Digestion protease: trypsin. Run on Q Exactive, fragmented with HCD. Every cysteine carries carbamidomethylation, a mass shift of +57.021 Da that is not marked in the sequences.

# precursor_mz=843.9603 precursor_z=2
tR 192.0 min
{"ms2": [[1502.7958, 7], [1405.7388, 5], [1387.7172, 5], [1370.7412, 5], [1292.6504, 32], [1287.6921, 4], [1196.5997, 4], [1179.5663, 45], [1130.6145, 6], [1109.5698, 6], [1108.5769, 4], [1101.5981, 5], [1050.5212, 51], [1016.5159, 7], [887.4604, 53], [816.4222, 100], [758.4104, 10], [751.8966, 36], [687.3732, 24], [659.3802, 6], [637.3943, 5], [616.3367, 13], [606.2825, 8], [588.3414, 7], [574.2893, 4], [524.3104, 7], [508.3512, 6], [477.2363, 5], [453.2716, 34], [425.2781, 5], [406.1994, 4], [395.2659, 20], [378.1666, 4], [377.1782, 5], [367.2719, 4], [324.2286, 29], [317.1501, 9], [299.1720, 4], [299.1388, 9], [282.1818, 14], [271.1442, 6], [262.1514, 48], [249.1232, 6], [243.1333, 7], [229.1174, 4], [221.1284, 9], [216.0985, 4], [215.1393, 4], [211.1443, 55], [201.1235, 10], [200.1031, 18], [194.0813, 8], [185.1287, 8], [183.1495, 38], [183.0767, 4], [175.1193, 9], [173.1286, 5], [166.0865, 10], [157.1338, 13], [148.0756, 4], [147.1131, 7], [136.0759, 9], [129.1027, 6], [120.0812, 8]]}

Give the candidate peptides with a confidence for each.
AIPLLEYAPITQN(+0.98)SR - confident, 99%

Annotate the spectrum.
175.12: y1; 262.15: y2; 377.18: y3; 606.28: y5; 816.42: y7; 887.46: y8; 1050.52: y9; 1179.57: y10; 1292.65: y11; 1405.74: y12; 1502.80: y13; 751.90: y13(2+); 185.13: b2; 282.18: b3; 395.27: b4; 508.35: b5; 637.39: b6; 1387.72: y12-H2O; 157.13: a2; 367.27: a4; 183.15: internal-IP-CO; 211.14: internal-IP; 215.14: internal-IT; 243.13: internal-LE; 324.23: internal-IPL; 406.20: internal-LEY; 453.27: internal-PLLE; 477.24: internal-LEYA; 616.34: internal-PLLEY; 687.37: internal-PLLEYA; 136.08: Y immonium

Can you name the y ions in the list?
y1, y2, y3, y5, y7, y8, y9, y10, y11, y12 and y13.

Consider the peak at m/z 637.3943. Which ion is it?
The m/z 637.3943 peak is b6, meaning the first 6 residues (AIPLLE), charge 1+.

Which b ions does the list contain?
b2, b3, b4, b5 and b6.